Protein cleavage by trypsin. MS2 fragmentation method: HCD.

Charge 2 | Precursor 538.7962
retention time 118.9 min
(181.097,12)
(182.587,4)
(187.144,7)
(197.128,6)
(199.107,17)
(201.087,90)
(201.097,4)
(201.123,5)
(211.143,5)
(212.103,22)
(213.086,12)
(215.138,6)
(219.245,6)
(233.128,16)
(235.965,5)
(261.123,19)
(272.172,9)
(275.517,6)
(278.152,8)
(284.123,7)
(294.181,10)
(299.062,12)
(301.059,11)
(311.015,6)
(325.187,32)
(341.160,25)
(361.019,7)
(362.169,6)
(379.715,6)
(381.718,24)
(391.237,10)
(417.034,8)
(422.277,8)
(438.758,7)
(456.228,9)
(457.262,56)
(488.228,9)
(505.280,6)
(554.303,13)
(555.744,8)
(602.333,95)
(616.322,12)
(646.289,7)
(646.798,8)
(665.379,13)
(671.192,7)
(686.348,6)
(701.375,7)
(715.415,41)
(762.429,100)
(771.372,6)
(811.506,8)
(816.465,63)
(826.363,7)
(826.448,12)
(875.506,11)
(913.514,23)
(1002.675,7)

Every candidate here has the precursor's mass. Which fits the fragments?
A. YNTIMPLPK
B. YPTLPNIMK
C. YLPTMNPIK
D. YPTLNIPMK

B fits best.

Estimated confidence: 99%
Annotation: {"233.128": "a2", "261.123": "b2", "278.152": "y2", "325.187": "LPN internal", "362.169": "b3", "391.237": "y3", "456.228": "PNIM internal", "457.262": "y8++", "505.280": "y4", "602.333": "y5", "686.348": "b6", "715.415": "y6", "816.465": "y7", "913.514": "y8"}